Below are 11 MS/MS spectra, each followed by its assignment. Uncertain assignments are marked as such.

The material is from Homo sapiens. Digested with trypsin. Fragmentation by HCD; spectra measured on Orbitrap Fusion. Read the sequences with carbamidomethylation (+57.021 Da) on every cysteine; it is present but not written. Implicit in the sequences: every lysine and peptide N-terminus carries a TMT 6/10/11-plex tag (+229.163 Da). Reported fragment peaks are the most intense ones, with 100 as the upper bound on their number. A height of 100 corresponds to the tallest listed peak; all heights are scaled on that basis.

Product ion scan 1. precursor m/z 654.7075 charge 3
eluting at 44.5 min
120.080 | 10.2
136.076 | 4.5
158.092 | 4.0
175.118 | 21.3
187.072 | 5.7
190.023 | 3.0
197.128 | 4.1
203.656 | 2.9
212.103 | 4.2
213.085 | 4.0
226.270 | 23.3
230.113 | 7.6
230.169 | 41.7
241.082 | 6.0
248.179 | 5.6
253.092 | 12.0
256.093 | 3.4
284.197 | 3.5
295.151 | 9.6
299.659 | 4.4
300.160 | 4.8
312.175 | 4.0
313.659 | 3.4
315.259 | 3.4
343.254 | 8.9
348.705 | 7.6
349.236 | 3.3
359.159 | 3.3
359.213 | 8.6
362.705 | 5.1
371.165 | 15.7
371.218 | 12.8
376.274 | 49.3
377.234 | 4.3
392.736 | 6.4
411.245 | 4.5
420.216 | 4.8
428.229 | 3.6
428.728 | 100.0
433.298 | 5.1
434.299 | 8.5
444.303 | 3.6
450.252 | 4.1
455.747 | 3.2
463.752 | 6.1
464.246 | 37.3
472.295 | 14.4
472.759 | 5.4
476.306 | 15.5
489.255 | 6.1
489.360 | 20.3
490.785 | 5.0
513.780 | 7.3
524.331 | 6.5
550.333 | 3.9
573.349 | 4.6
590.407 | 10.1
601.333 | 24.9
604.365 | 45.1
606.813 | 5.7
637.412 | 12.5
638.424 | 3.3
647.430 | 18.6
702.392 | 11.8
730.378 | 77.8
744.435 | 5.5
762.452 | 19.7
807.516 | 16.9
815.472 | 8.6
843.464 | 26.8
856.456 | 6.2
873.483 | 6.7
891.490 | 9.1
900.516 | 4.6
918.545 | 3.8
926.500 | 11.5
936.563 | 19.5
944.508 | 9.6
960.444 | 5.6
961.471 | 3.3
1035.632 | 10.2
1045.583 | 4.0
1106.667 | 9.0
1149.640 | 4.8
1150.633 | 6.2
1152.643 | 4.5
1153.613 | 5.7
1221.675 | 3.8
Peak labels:
b(5)^2+: 428.728
b(3): 604.365
tag ion: 230.169
b(6)^2+: 464.246
y(1): 175.118
y(8): 936.563
y(7): 807.516
b(2): 476.306
b(4)^2+: 371.218
y(5): 637.412
y(9): 1035.632
imm. F: 120.080
y(2)-17: 295.151
y(10): 1106.667
b(7)^2+: 513.780
y(4): 524.331
b(5): 856.456
b(9)^2+: 606.813
b(4)-17^2+: 362.705
b(5)-17^2+: 420.216
y(3): 411.245
b(1): 377.234
y(1)-17: 158.092
y(2): 312.175
y(11): 1221.675
y(8)-18: 918.545
internal GIL: 284.197
Call: FVQHDAVEGILIVHR (0.99)
Chemical formula: C87[13C]4H145N24[15N]O23
Theoretical neutral mass: 1961.1050 Da
Residues whose order the peaks leave open: none

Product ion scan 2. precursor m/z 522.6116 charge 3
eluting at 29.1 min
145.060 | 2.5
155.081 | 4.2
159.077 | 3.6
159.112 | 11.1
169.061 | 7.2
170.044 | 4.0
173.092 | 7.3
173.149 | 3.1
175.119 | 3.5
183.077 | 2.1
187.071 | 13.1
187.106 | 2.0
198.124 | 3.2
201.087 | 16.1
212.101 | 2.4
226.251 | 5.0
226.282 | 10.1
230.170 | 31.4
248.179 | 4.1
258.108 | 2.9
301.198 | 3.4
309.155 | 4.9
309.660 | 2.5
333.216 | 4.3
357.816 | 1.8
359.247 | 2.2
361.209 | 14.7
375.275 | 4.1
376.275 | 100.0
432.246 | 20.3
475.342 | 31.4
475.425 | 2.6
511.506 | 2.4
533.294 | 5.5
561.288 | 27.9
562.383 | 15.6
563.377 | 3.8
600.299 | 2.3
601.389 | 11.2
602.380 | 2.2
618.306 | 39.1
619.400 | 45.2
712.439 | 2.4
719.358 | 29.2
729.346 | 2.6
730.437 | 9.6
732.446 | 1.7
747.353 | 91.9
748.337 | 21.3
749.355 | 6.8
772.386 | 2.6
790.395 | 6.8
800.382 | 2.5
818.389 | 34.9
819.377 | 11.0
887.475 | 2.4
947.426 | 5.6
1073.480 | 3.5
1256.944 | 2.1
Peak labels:
y(1): 376.275
b(5): 747.353
y(4): 619.400
b(4): 618.306
b(6): 818.389
tag ion: 230.170
y(2): 475.342
a(5): 719.358
b(3): 561.288
b(2): 432.246
internal AE: 201.087
b(1): 361.209
internal EG: 187.071
y(4)-18: 601.389
internal SV-28: 159.112
internal AE-28: 173.092
internal EG-18: 169.061
a(6): 790.395
b(7): 947.426
a(3): 533.294
a(1): 333.216
internal EG-28: 159.077
b(9)-18: 1073.480
y(4)-18^2+: 301.198
internal AEG: 258.108
b(5)-18: 729.346
b(6)-18: 800.382
internal GS: 145.060
b(4)-18: 600.299
y(1)-17: 359.247
internal AE-18: 183.077
internal SV: 187.106
Call: MAEGEAEGSVK (0.99)
Chemical formula: C60[13C]8H114N14[15N]2O23S
Theoretical neutral mass: 1564.8173 Da
Residues whose order the peaks leave open: G8-S9

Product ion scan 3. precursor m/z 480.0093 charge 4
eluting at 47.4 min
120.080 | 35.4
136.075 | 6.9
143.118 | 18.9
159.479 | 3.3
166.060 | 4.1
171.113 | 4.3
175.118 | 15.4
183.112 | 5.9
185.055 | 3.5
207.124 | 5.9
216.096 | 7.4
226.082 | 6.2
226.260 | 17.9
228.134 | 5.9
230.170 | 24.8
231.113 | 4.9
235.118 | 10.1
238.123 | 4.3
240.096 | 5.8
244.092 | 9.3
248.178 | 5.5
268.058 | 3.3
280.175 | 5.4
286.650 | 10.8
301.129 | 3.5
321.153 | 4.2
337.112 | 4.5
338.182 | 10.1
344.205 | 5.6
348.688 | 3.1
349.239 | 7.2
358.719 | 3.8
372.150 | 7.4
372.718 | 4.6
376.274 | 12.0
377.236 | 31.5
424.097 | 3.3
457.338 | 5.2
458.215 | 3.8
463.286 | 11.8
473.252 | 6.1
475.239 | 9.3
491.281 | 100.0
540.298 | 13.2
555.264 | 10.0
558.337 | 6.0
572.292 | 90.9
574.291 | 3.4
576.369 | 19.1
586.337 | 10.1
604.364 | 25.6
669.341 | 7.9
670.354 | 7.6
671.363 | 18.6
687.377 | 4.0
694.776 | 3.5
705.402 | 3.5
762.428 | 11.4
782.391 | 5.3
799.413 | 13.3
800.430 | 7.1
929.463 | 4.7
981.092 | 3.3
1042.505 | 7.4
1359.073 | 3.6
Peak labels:
b(2): 491.281
y(4): 572.292
imm. F: 120.080
b(1): 377.236
b(3): 604.364
tag ion: 230.170
a(3): 576.369
internal GL-28: 143.118
y(5): 671.363
y(1): 175.118
y(6): 799.413
a(2): 463.286
b(5): 762.428
y(4)^2+: 286.650
y(2): 338.182
internal PH: 235.118
y(4)-17: 555.264
internal NE: 244.092
y(3): 475.239
y(8): 1042.505
internal NE-28: 216.096
internal NEQ: 372.150
a(1): 349.239
imm. Y: 136.075
internal NE-18: 226.082
internal PH-28: 207.124
internal NL: 228.134
y(6)-17: 782.391
internal GL: 171.113
y(3)^2+: 238.123
y(2)-17: 321.153
y(3)-17: 458.215
internal HY: 301.129
Call: FNLTGLNEQVPHYR (0.99)
Chemical formula: C84[13C]4H134N23[15N]O24
Theoretical neutral mass: 1916.0107 Da
Residues whose order the peaks leave open: T4-G5, N7-E8

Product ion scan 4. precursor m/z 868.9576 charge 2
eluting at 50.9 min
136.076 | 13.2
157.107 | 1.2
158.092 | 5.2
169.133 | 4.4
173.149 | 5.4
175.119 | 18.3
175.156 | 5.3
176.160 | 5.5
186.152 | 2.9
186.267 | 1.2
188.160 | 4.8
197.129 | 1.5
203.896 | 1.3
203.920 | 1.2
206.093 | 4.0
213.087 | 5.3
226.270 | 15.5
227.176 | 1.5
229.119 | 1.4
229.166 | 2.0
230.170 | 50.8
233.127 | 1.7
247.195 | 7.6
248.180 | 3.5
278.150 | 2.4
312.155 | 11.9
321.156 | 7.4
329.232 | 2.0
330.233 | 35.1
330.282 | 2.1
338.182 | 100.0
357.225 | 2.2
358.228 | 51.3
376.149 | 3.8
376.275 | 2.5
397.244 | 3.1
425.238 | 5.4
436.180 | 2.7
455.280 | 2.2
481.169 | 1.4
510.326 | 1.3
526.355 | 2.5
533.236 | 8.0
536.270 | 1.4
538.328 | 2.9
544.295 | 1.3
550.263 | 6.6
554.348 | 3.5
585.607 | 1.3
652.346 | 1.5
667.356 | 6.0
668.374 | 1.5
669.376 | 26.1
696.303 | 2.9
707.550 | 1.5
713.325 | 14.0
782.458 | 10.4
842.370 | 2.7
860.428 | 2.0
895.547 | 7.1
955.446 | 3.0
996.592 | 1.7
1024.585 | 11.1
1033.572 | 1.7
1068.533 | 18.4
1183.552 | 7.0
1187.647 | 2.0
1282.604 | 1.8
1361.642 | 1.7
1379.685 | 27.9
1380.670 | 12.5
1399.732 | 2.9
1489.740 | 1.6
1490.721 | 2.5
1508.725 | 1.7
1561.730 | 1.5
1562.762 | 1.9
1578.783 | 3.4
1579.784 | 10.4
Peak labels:
y(2): 338.182
b(1): 358.228
tag ion: 230.170
a(1): 330.233
y(11): 1379.685
b(4): 669.376
y(8): 1068.533
y(1): 175.119
y(5): 713.325
imm. Y: 136.076
internal PVD: 312.155
b(7): 1024.585
b(5): 782.458
y(4)-17: 533.236
y(2)-17: 321.156
b(6): 895.547
y(9): 1183.552
y(4): 550.263
internal PVDL: 425.238
internal PD: 213.087
y(1)-17: 158.092
internal PV-28: 169.133
internal YPD: 376.149
b(3): 554.348
y(7): 955.446
y(5)-17: 696.303
b(10): 1399.732
y(3)-17: 436.180
y(6): 842.370
a(3): 526.355
b(2): 455.280
b(8): 1187.647
a(7): 996.592
b(4)-17: 652.346
internal PV: 197.129
internal LL: 227.176
internal DL: 229.119
y(1)-18: 157.107
Call: QPVDLLEYPDYR (0.99)
Chemical formula: C77[13C]4H122N17[15N]O24
Theoretical neutral mass: 1735.8984 Da
Residues whose order the peaks leave open: P9-D10

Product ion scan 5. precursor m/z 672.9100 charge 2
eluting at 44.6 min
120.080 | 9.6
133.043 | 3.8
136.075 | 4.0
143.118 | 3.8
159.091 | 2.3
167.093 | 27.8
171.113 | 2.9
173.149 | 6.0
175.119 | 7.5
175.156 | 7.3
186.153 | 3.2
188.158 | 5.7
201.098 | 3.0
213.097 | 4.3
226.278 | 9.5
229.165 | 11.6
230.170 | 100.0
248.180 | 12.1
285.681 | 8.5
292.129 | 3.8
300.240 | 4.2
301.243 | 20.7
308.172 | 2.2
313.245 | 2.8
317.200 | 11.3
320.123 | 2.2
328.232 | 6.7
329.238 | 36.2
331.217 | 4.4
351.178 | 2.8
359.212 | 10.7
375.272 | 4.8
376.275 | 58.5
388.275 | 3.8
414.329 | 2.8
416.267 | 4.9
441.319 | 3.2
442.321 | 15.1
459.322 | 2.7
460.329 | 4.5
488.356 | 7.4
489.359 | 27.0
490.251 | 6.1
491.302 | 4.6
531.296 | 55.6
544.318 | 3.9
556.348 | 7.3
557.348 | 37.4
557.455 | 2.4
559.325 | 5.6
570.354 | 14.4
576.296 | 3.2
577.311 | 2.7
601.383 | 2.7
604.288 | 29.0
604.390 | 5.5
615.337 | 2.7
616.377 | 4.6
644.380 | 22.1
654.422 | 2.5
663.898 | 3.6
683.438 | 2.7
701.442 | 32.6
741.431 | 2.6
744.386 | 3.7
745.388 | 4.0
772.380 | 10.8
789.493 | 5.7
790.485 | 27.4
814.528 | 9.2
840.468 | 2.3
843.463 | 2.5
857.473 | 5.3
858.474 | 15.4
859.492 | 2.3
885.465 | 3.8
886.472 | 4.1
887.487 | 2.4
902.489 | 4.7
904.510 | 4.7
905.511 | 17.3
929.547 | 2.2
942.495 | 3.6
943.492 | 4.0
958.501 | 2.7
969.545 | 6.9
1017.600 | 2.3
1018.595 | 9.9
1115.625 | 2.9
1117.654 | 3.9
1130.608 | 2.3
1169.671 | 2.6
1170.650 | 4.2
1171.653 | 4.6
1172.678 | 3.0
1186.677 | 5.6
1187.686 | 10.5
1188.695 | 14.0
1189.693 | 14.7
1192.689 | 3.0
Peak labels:
tag ion: 230.170
y(1): 376.275
b(3): 531.296
y(4): 701.442
b(4): 644.380
y(5): 814.528
b(7): 969.545
y(3): 604.390
y(2): 491.302
b(1): 331.217
p-18^2+: 663.898
b(5): 741.431
Call: TAELPLDK (0.45); alternatively TAEPLLDK (0.30); alternatively none of these (0.25)

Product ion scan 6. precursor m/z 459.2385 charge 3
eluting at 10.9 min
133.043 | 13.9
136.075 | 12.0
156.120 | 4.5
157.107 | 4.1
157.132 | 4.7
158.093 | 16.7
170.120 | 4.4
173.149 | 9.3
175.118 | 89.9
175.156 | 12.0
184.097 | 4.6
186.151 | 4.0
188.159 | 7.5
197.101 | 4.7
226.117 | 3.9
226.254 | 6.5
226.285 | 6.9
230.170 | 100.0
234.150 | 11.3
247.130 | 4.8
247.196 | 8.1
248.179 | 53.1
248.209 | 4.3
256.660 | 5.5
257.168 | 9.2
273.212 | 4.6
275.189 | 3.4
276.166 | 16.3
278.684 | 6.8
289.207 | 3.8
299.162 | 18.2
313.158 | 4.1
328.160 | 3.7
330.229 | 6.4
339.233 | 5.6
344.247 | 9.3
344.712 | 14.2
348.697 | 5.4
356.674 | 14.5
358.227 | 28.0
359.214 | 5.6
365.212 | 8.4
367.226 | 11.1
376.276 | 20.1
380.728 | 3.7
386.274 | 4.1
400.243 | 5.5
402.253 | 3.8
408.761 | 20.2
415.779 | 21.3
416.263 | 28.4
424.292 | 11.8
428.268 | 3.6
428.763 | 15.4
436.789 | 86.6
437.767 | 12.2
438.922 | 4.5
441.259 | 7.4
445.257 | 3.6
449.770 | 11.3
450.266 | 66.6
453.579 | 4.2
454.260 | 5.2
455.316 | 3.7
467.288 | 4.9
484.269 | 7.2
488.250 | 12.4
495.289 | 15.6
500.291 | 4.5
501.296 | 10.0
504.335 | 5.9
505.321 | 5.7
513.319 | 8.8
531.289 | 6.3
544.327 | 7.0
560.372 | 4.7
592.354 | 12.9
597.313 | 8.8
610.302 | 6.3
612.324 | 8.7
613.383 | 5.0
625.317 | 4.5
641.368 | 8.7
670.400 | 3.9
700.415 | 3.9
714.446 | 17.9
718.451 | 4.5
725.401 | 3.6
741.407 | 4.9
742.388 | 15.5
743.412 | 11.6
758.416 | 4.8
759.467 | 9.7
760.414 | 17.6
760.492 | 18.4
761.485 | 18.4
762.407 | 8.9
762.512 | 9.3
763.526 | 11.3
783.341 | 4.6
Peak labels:
tag ion: 230.170
b(1): 358.227
y(1): 376.276
b(2): 495.289
imm. C(cam): 133.043
y(3): 592.354
a(1): 330.229
y(2): 505.321
a(2): 467.288
b(3)^2+: 328.160
Call: QHCESEK (0.90)
Chemical formula: C51[13C]8H96N14[15N]2O19S
Theoretical neutral mass: 1374.6967 Da
Residues whose order the peaks leave open: none

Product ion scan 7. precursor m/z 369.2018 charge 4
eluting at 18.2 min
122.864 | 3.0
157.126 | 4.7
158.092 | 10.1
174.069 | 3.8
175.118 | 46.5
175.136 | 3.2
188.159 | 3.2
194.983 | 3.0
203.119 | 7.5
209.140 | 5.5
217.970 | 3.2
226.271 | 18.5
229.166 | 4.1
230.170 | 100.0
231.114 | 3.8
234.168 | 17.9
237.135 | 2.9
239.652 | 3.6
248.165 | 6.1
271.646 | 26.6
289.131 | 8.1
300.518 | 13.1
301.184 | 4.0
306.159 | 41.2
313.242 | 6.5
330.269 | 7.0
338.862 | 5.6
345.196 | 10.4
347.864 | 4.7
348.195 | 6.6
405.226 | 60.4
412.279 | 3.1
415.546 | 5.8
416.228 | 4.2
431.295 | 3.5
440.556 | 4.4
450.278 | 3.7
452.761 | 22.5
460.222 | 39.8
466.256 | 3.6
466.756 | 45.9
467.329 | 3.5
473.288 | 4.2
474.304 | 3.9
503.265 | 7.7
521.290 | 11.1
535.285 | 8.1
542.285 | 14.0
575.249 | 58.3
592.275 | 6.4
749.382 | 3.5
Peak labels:
tag ion: 230.170
y(3): 405.226
b(3): 575.249
y(1): 175.118
b(4)^2+: 466.756
y(2): 306.159
b(2): 460.222
y(4)^2+: 271.646
y(4): 542.285
y(5)^3+: 300.518
b(1): 345.196
y(1)-17: 158.092
b(5)^2+: 535.285
y(2)-17: 289.131
y(3)^2+: 203.119
y(6)^3+: 338.862
internal HV-28: 209.140
internal DK: 473.288
internal VM: 231.114
y(5)^2+: 450.278
internal HV: 237.135
Call: DDDKHVMR (0.99)
Chemical formula: C56[13C]8H106N16[15N]2O19S
Theoretical neutral mass: 1472.7811 Da
Residues whose order the peaks leave open: none

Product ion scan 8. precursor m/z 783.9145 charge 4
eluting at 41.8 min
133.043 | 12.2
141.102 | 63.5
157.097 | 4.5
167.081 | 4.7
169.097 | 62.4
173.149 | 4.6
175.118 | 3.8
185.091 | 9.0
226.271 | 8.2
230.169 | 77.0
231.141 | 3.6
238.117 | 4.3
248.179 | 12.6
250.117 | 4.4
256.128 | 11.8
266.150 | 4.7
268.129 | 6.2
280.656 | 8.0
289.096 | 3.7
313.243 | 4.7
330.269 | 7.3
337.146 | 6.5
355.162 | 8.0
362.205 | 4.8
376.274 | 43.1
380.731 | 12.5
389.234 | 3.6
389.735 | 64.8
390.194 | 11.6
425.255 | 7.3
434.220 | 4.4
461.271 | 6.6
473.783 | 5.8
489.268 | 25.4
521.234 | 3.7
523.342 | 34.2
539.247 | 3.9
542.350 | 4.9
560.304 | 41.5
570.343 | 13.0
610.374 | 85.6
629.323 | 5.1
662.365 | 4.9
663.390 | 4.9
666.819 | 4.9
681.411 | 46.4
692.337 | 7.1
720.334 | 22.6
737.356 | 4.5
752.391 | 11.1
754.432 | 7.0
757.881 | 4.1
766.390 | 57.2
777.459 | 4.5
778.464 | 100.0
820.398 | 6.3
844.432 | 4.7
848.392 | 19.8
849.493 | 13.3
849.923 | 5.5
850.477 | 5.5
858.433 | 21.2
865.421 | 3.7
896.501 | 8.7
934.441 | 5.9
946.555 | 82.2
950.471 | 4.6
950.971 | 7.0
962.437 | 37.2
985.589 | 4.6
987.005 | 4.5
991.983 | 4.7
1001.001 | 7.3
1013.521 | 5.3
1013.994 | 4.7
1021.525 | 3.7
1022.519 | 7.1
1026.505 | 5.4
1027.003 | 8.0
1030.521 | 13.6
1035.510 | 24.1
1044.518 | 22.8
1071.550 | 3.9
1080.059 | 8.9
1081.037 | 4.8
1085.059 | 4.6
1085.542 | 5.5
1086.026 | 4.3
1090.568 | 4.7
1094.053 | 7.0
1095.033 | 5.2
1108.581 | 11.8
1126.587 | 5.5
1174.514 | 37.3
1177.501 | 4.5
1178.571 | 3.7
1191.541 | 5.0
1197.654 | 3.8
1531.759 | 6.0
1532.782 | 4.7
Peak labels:
y(5): 778.464
y(3): 610.374
y(7): 946.555
tag ion: 230.169
y(5)^2+: 389.735
internal PA-28: 141.102
internal PA: 169.097
b(9)^2+: 766.390
y(4): 681.411
y(1): 376.274
b(3): 560.304
b(8): 1174.514
b(6): 962.437
y(2): 523.342
b(2): 489.268
b(15)-18^2+: 1035.510
b(15)^2+: 1044.518
b(4): 720.334
b(11)^2+: 858.433
b(5): 848.392
y(6): 849.493
internal PDK: 570.343
y(5)-18^2+: 380.731
imm. C(cam): 133.043
internal PAS: 256.128
internal PS: 185.091
b(14)^2+: 1001.001
y(6)^2+: 425.255
a(4): 692.337
internal PDKPS: 754.432
b(16)^2+: 1094.053
b(13)^2+ iso1: 950.971
a(2): 461.271
a(5): 820.398
b(9): 1531.759
a(6): 934.441
y(7)^2+: 473.783
b(16)-17^2+: 1085.542
b(11)-17^2+: 849.923
internal KPS: 542.350
a(1): 362.205
b(14)-18^2+: 991.983
internal PS-18: 167.081
internal PAP: 266.150
b(13)^2+: 950.471
internal PS-28: 157.097
internal PAS-18: 238.117
b(9)-17^2+: 757.881
internal CQ: 289.096
Call: CVACQNPDKPSPSTSVPAPASFK (0.99)
Chemical formula: C128[13C]12H225N32[15N]3O41S2
Theoretical neutral mass: 3131.6352 Da
Residues whose order the peaks leave open: C1-V2, P7-D8, P10-S11, P12-S13

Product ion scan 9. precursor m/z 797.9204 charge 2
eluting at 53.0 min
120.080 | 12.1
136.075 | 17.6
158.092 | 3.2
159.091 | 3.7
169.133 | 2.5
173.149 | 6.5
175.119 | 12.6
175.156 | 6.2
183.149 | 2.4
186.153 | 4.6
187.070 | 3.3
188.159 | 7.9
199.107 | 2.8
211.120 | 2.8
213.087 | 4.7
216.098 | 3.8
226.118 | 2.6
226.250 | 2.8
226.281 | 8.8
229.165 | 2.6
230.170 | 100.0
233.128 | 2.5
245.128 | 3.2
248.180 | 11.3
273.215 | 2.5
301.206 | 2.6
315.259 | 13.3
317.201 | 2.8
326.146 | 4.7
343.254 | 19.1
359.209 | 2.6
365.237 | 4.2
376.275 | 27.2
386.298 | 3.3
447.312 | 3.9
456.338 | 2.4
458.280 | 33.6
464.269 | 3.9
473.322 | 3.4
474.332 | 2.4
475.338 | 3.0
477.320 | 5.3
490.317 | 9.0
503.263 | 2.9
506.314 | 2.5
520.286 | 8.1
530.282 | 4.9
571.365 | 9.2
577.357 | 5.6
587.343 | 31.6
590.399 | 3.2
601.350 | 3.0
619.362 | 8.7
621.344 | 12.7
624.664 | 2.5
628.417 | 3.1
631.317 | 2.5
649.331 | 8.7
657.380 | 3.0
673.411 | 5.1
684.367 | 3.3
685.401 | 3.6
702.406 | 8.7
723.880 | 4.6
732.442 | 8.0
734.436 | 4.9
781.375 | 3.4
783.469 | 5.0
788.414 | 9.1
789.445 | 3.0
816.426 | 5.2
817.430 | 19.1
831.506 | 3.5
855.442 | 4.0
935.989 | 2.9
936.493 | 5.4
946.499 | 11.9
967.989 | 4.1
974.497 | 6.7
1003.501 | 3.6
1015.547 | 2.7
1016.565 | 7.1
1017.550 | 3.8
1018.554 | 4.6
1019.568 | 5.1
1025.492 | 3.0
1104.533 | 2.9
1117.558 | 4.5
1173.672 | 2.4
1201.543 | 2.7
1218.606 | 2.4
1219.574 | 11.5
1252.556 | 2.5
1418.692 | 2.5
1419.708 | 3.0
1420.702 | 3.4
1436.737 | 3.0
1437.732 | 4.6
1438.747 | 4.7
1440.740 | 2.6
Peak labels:
tag ion: 230.170
b(1): 343.254
imm. Y: 136.075
a(1): 315.259
b(3): 621.344
y(1): 175.119
imm. F: 120.080
b(6): 946.499
y(5): 649.331
y(4): 520.286
y(8): 974.497
b(4): 734.436
b(10): 1420.702
y(1)-17: 158.092
y(4)-17: 503.263
y(5)-18: 631.317
b(2): 506.314
Call: LYDLPDEPFTR (0.99)
Chemical formula: C71[13C]4H112N15[15N]O22
Theoretical neutral mass: 1593.8242 Da
Residues whose order the peaks leave open: P5-D6, P8-T10

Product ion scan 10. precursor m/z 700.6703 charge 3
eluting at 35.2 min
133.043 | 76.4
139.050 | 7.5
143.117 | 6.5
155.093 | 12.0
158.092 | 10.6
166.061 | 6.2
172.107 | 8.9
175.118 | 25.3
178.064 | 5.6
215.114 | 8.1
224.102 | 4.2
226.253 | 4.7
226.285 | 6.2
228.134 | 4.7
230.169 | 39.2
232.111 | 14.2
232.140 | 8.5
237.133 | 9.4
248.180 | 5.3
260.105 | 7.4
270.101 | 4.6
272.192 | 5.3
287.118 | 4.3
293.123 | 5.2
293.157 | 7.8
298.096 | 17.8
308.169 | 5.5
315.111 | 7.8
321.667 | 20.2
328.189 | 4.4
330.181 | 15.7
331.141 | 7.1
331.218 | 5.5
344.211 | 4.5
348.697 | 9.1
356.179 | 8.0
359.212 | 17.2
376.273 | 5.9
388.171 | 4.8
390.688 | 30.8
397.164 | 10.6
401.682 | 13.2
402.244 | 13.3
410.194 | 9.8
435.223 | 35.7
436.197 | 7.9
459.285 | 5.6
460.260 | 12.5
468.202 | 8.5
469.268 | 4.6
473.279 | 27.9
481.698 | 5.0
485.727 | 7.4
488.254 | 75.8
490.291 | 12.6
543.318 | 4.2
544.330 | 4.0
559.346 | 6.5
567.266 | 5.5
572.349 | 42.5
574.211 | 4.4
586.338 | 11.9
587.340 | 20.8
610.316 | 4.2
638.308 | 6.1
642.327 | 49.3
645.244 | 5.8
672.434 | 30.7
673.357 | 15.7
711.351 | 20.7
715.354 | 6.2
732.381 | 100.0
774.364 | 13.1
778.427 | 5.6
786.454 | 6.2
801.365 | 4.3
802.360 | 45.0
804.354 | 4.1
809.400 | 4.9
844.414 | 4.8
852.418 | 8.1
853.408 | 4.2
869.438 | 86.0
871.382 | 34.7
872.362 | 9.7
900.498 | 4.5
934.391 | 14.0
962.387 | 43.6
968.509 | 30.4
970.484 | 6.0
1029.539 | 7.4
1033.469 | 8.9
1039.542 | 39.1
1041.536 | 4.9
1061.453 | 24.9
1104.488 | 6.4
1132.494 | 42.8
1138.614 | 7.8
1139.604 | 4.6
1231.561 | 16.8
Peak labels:
y(7): 732.381
y(8): 869.438
imm. C(cam): 133.043
b(2): 488.254
b(4): 642.327
b(5): 802.360
b(6): 962.387
b(8): 1132.494
y(6): 572.349
tag ion: 230.169
y(10): 1039.542
y(8)^2+: 435.223
y(9): 968.509
y(5): 473.279
y(1): 175.118
b(7): 1061.453
internal HC: 298.096
b(1): 359.212
b(9): 1231.561
internal CV-28: 232.111
a(6): 934.391
y(4): 402.244
a(5): 774.364
a(2): 460.260
internal VHC: 397.164
y(1)-17: 158.092
internal VH: 237.133
y(2): 232.140
internal AVHC: 468.202
y(2)-17: 215.114
y(8)-17: 852.418
y(11): 1138.614
internal PGC: 315.111
internal CV: 260.105
internal CVA: 331.141
y(7)-17: 715.354
internal PGCCVA: 645.244
a(1): 331.218
internal AVH: 308.169
internal VAG: 228.134
internal HC-28: 270.101
internal PGCCV: 574.211
Call: EEPGCCVAVHCVAGLGR (0.99)
Chemical formula: C83[13C]4H143N26[15N]O27S3
Theoretical neutral mass: 2098.9913 Da
Residues whose order the peaks leave open: P3-G4, G14-L15

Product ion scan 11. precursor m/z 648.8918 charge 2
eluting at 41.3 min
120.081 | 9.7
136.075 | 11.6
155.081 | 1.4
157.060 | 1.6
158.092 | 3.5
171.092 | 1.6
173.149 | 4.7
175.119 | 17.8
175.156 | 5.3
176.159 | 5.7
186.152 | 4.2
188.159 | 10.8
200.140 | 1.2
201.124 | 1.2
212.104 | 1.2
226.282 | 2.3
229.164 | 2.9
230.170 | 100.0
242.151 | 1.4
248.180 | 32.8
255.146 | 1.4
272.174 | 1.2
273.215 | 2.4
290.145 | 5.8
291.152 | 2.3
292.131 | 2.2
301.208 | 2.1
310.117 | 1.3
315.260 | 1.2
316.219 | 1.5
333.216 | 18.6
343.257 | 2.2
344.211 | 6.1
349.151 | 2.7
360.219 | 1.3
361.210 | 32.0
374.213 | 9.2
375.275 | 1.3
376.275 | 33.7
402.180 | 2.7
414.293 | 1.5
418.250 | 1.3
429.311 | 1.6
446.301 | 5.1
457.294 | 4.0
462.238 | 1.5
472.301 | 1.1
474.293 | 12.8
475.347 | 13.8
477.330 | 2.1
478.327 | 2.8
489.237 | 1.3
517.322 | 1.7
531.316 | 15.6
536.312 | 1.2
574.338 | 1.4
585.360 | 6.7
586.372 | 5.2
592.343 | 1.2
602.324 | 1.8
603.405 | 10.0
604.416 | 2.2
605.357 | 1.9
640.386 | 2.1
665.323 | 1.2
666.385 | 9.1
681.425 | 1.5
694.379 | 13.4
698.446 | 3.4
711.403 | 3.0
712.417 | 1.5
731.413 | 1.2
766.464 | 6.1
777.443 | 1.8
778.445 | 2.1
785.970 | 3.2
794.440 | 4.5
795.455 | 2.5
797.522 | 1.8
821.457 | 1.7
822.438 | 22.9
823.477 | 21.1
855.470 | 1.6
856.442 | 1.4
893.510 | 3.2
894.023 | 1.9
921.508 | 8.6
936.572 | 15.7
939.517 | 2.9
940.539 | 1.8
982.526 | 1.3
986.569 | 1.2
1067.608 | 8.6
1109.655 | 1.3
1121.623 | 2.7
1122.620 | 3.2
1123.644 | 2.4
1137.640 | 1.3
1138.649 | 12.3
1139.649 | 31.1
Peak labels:
tag ion: 230.170
y(1): 376.275
b(1): 361.210
b(5): 822.438
a(1): 333.216
y(6): 936.572
b(3): 531.316
y(2): 475.347
b(4): 694.379
b(2): 474.293
imm. Y: 136.075
y(3): 603.405
a(4): 666.385
b(6): 921.508
y(4): 766.464
y(3)-17: 586.372
a(2): 446.301
a(5): 794.440
a(6): 893.510
internal GYQ: 349.151
internal LGYQ: 462.238
Call: MLGYQVK (0.99)
Chemical formula: C54[13C]8H103N11[15N]2O14S
Theoretical neutral mass: 1295.7677 Da
Residues whose order the peaks leave open: none